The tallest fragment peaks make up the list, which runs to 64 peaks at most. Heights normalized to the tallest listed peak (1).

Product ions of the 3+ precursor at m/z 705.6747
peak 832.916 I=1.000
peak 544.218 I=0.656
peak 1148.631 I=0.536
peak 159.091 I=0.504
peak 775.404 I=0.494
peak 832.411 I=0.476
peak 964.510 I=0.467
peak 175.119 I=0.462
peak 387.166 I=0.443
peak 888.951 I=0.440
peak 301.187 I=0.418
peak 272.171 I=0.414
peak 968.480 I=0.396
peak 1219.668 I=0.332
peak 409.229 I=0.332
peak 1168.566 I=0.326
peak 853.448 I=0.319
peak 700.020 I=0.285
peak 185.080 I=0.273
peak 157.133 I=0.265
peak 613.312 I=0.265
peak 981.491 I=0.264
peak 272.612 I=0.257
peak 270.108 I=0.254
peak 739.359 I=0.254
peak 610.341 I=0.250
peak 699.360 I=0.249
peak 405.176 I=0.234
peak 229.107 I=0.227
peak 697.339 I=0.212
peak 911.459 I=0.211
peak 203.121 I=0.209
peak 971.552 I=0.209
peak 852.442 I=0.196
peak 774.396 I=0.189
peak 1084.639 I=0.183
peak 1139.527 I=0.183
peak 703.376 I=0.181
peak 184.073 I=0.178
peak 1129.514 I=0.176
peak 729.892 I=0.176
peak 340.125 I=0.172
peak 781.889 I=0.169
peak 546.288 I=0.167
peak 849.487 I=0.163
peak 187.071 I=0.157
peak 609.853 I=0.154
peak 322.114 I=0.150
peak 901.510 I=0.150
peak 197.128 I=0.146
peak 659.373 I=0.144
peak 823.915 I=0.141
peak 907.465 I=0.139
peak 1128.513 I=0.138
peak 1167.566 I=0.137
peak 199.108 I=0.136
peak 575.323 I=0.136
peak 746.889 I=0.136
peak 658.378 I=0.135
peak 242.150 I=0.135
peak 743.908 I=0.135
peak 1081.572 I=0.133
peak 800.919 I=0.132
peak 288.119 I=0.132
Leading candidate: EGTYDGSWALADVM[+15.9949]SQLKK
Confidence: 0.99
Not ruled out: -
Modifications: oxidation on M14; Share of listed intensity explained: 32%; Cleavages seen: 10 of 18; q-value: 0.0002; Protein's organism: Homo sapiens
Annotated peaks: imm W = 159.091 | b2 = 187.071 | b3-H2O = 270.108 | b3 = 288.119 | y11(2+) = 610.341 | y12(2+) = 703.376 | y13(2+) = 746.889 | y14(2+) = 775.404 | y15-CH4SO(2+) = 800.919 | y15-H2O(2+) = 823.915 | y15(2+) = 832.916 | y7 = 849.487 | y8 = 964.510 | y9-CH4SO = 971.552 | y10-CH4SO = 1084.639 | y10 = 1148.631 | y11 = 1219.668

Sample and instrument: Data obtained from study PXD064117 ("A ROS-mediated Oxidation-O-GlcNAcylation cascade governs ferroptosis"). The sample is from Homo sapiens. FOXK2 immunoprecipitates digested by S-Trap with trypsin/LysC; OGT gel bands in-gel trypsin digested, C8 ZipTip cleanup. nanoAcquity UPLC C18 nanoLC on Orbitrap Fusion Lumos; HCD-product-dependent EThcD for FOXK2, HCD for OGT. Sample details: material: gel band of OGT protein; extract: SDS-PAGE in-gel trypsin digest. The protease here was trypsin. Fragmentation by HCD; spectra measured on Orbitrap Fusion Lumos.